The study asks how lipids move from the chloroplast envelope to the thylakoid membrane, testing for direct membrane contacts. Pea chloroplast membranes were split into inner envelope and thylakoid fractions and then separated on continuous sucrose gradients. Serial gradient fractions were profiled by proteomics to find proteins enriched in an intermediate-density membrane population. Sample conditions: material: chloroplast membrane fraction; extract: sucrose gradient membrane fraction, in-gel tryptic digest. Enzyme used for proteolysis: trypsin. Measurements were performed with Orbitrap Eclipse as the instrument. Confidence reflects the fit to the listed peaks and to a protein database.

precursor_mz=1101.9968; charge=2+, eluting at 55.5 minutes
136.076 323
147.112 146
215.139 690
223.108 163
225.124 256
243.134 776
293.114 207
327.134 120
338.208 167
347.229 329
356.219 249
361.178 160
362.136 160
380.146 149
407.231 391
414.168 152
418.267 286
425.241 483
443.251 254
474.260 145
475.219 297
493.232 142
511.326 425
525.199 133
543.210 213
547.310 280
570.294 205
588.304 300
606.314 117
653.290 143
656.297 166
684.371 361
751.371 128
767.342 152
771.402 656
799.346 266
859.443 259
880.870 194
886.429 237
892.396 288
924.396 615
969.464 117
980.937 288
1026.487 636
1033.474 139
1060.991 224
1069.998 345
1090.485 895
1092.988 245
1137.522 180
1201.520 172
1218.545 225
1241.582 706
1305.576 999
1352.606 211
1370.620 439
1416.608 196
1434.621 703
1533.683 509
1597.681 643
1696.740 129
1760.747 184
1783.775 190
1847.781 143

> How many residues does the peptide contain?
It contains 19 residues.

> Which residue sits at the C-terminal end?
Lysine, symbol K.

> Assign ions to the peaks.
147.11 [y1], 347.23 [y3], 418.27 [y4], 547.31 [y5], 684.37 [y6], 771.40 [y7], 886.43 [y8], 1033.47 [y9], 1090.49 [y10], 1218.55 [y11], 1305.58 [y12], 653.29 [y12^2+], 1434.62 [y13], 1597.68 [y14], 799.35 [y14^2+], 1760.75 [y15], 880.87 [y15^2+], 1847.78 [y16], 924.40 [y16^2+], 980.94 [y17^2+], 243.13 [b2], 356.22 [b3], 443.25 [b4], 606.31 [b5], 969.46 [y9-64], 1026.49 [y10-64], 1201.52 [y11-17], 1241.58 [y12-64], 1370.62 [y13-64], 1416.61 [y13-18], 1533.68 [y14-64], 767.34 [y14-64^2+], 1696.74 [y15-64], 1783.78 [y16-64], 892.40 [y16-64^2+], 225.12 [b2-18], 338.21 [b3-18], 425.24 [b4-18], 588.30 [b5-18], 751.37 [b6-18], 215.14 [a2], 1070.00 [precursor-64^2+], 1092.99 [precursor-18^2+], 293.11 [internal-YE], 327.13 [internal-YY], 362.14 [internal-YES-18], 380.15 [internal-YES], 414.17 [internal-SYY], 543.21 [internal-SYYE], 136.08 [Y immonium]

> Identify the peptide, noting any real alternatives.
{"ELISYYESQGM[+15.9949]DSHEASLK": 0.99}

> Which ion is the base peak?
The ion y12 gives the peak at m/z 1305.576; it corresponds to the last 12 residues (SQGMDSHEASLK), charge 1+.

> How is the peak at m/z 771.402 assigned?
The peak at m/z 771.402 is assigned to y7, which represents the last 7 residues (SHEASLK), charge 1+.

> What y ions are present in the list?
y1, y3, y4, y5, y6, y7, y8, y9, y10, y11, y12, y13, y14, y15, y16 and y17.

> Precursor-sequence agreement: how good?
The expected m/z is 1101.9966, making the error +0.2 ppm.